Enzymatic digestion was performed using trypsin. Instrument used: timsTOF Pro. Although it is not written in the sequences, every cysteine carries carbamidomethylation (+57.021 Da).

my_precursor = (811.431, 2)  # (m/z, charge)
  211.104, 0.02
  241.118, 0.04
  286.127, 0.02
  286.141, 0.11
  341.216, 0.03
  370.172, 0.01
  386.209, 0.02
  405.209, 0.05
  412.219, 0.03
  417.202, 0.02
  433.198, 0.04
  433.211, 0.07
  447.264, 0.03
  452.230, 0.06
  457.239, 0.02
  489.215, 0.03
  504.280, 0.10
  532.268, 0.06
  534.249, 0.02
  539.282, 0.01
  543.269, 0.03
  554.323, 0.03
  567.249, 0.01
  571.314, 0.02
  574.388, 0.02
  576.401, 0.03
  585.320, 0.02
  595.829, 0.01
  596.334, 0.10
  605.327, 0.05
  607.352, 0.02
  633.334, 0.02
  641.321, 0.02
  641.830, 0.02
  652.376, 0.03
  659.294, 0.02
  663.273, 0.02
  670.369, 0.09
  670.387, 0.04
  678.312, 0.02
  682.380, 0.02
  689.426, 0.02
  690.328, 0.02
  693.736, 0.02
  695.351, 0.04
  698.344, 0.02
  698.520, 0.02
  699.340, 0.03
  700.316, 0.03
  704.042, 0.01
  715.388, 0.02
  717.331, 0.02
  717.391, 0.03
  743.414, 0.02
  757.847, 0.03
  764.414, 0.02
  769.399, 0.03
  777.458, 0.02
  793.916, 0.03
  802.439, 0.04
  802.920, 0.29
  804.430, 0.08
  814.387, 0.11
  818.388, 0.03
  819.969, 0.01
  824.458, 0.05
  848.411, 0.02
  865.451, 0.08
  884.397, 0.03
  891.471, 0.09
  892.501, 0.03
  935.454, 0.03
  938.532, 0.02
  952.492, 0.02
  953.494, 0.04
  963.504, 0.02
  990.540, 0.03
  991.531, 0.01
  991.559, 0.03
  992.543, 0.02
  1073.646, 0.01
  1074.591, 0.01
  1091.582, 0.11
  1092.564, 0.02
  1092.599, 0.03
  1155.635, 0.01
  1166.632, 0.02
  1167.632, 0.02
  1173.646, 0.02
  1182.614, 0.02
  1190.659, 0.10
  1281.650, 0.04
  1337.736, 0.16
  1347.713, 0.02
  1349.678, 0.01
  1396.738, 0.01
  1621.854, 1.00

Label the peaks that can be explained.
y3 = 452.230 | y4 = 567.249 | y5 = 695.351 | y7 = 865.451 | y8 = 952.492 | y10 = 1166.632 | y11 = 1281.650 | y11++ = 641.321 | b3 = 341.216 | b6 = 670.369 | y5-NH3 = 678.312 | y7-NH3 = 848.411 | y8-NH3 = 935.454 | b2-NH3 = 211.104 | b5-H2O = 539.282 | b6-H2O = 652.376 | p-H2O++ = 802.439 | p-NH3++ = 802.920 | p = 1621.854 | y10 isotope = 1167.632

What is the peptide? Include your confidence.
QVLDTISGLKDNYR, probability 99%
Apparently also in the isolation window: GEVFVTVDSDSIVKK, charge 2, m/z 811.94; its peaks: b3 = 286.141 | b4 = 433.211 | y11 = 1190.659 | y12 = 1337.736